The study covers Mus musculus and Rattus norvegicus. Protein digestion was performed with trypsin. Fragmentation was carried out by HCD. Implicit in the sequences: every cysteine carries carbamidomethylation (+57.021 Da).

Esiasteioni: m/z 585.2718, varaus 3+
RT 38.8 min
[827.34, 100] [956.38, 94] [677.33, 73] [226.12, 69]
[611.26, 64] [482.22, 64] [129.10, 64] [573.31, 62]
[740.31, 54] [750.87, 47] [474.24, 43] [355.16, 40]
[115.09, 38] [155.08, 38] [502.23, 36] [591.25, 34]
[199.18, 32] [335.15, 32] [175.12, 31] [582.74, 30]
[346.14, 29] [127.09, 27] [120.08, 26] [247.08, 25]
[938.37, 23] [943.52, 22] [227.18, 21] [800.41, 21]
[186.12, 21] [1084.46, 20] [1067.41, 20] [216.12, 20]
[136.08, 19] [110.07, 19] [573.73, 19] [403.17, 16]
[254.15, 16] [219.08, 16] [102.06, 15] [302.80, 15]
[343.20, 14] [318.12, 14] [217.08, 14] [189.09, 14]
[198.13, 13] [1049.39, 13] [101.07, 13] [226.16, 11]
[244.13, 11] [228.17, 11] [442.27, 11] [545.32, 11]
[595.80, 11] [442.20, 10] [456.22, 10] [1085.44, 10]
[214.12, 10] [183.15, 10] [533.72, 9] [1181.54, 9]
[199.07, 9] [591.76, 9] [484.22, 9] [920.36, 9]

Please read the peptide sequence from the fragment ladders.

Precursor (3+) at m/z 585.2718: neutral mass 1752.794 Da.

In the y series, reading runs from the C-terminus and begins at water plus a proton (19.018):
y1 175.12: +156.10 = R
y2 335.15: +160.03 = C(+57.02)
y3 482.22: +147.07 = F
y4 611.26: +129.04 = E
y5 740.31: +129.05 = E
y6 827.34: +87.03 = S
y7 956.38: +129.04 = E
How far from the last y ion to MH+? 797.42 = a stretch that the mass alone does not identify

Starting from a proton (1.007), the b series reads from the N-terminus:
b2 228.17: +227.16 = a gap that may be K + V (this step gives no order)
b3 343.20: +115.03 = D
b4 474.24: +131.04 = M
b5 573.31: +99.07 = V

Joining the ladders at b 573.31 and y 956.38: 225.12 = a gap that may be P + Q (this step gives no order)

Sequence with mass gaps: <227.16>DMV<225.12>ESEEFCR.

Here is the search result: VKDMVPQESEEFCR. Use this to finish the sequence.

VK accounts for the 227.16 gap (calc. 227.163).
PQ accounts for the 225.12 gap (calc. 225.111).
Its calculated mass is 1752.781 Da, and the precursor gives 1752.794.

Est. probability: 99%
Labelled peaks: 101.07 immonium Q, 102.06 immonium E, 120.08 immonium F, 175.12 y1, 189.09 ES-CO internal, 198.13 PQ-CO internal, 199.07 ES-H2O internal, 217.08 ES internal, 219.08 DM-CO internal, 226.12 PQ internal, 228.17 b2, 244.13 KD internal, 247.08 DM internal, 318.12 y2-NH3, 335.15 y2, 343.20 b3, 346.14 DMV internal, 355.16 PQE internal, 456.22 b4-H2O, 474.24 b4, 482.22 y3, 533.72 y8-H2O++, 573.31 b5, 582.74 y9-NH3++, 591.25 y9++, 611.26 y4, 740.31 y5, 827.34 y6, 938.37 y7-H2O, 956.38 y7, 1067.41 y8-NH3